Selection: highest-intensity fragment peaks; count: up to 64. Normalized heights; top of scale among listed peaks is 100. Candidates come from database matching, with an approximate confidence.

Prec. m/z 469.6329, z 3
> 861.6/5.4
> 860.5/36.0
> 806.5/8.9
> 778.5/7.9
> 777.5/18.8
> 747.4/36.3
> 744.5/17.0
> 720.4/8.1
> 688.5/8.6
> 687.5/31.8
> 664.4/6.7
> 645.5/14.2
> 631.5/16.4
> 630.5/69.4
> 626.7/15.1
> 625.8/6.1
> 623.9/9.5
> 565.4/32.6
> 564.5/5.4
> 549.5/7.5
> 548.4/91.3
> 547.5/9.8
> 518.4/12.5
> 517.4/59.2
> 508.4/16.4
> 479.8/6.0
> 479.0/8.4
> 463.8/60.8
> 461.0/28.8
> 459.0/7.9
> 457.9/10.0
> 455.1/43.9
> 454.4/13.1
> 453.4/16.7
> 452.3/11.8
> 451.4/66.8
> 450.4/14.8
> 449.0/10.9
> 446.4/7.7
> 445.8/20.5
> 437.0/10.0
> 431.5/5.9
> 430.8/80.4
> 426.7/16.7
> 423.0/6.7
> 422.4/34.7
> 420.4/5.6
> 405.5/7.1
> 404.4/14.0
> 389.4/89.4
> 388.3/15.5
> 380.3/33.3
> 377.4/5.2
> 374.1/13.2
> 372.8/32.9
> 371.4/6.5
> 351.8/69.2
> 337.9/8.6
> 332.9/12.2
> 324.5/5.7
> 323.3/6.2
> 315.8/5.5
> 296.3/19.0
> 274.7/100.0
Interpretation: [TMTpro]-DPLNVLK[TMTpro] (60%); else [TMTpro]-DIPGGVLK[TMTpro] (20%); else other (20%)
Different peptides fit this precursor.
Precursor neutral mass: 1405.877 Da
Peak labels for the first candidate: 389.4 is y4^2+; 630.5 is b3; 451.4 is y1; 463.8 is parent-H2O^3+; 517.4 is b2; 422.4 is b5^2+; 372.8 is b4^2+; 445.8 is y5^2+; 777.5 is y4; 744.5 is b4; 631.5 is b3 isotope; 518.4 is b2 isotope; 452.3 is y1 isotope; 547.5 is y2-NH3; 479.0 is b6^2+; 778.5 is y4 isotope; 420.4 is b1; 564.5 is y2

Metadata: The sample derives from Homo sapiens. Sample conditions: strain: HEK293T; material: cultured cells; extract: AHA-labelled newly synthesized proteins, streptavidin enrichment. Proteins were digested with trypsin. Spectra were acquired by CID fragmentation; the instrument was Orbitrap Fusion Lumos. Fragment tolerance: 0.5 m/z.